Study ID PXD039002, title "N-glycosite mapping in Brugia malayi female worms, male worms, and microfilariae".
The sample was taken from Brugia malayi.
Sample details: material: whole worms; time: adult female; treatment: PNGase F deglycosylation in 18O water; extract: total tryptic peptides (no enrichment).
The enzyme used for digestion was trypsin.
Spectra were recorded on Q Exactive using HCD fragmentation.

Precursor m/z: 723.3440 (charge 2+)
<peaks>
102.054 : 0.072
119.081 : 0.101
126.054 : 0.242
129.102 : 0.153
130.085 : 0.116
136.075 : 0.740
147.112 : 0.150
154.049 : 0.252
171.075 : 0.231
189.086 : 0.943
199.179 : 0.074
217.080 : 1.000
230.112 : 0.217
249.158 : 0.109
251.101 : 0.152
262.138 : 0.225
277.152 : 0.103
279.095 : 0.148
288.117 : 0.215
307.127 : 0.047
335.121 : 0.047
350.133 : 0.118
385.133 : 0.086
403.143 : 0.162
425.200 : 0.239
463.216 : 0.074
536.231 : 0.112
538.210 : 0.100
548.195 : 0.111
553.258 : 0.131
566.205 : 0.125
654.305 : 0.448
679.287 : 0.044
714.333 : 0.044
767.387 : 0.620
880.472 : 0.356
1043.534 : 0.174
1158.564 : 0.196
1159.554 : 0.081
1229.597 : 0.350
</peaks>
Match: SEADYILTQYDK (99%)
PTMs: none | Precursor error: +0.9 ppm | Bond coverage: 10 of 11 | Protein match: Hexokinase (Bm4678, A0A0K0JFP3) | Order taken from the database: S1-E2
Fragment matches: 102.05 (Imm-E) | 129.10 (y1-H2O) | 130.09 (y1-NH3) | 136.08 (Imm-Y) | 147.11 (y1) | 189.09 (a2) | 217.08 (b2) | 230.11 (TQ internal) | 249.16 (YI-CO internal) | 251.10 (DY-CO internal) | 262.14 (y2) | 277.15 (YI internal) | 279.10 (DY internal) | 288.12 (b3) | 350.13 (ADY internal) | 385.13 (b4-H2O) | 403.14 (b4) | 425.20 (y3) | 463.22 (ADYI internal) | 536.23 (y4-NH3) | 538.21 (a5) | 548.20 (b5-H2O) | 553.26 (y4) | 566.21 (b5) | 654.31 (y5) | 679.29 (b6) | 714.33 (precursor-H2O++) | 767.39 (y6) | 880.47 (y7) | 1043.53 (y8) | 1158.56 (y9) | 1229.60 (y10)